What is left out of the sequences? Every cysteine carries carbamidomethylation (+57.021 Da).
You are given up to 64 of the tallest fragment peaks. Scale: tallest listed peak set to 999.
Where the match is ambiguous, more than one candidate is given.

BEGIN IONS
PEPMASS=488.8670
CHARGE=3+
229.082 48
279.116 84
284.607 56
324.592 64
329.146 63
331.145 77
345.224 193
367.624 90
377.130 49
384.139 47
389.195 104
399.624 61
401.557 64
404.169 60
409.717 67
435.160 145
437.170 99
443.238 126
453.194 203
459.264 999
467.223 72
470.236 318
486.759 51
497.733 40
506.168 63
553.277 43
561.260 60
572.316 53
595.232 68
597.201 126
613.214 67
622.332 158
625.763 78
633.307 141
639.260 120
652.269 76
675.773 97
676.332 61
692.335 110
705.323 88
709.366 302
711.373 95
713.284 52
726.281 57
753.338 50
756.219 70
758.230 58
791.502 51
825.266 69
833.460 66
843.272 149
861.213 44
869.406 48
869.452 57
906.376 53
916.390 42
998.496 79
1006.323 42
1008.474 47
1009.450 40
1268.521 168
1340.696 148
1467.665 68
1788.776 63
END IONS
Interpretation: KM[Oxidation]CCCSYNIGR [secure]
PTMs: oxidation on M2; Calculated monoisotopic mass: 1463.5778 Da; Mass error: +0.9 ppm; Protein: Fibrillin-1 (FBN1, P35555); Position in protein: 1717-1727; Taxon: Homo sapiens
Ions assigned: 345.224 = y3; 459.264 = y4; 595.232 = y9²⁺; 622.332 = y5; 692.335 = y6-NH3; 709.366 = y6; 756.219 = b5; 825.266 = b6-H2O; 843.272 = b6; 869.406 = y7; 1006.323 = b7

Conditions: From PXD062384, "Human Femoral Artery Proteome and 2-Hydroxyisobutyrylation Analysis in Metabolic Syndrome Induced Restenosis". Species: Homo sapiens. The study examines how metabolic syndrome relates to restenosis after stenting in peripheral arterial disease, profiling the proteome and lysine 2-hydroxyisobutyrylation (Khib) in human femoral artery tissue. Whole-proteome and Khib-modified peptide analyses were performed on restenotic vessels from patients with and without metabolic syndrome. Digestion enzyme: trypsin. MS used: timsTOF Pro. Fragments with a clear isotope pattern were recalculated as singly charged ions.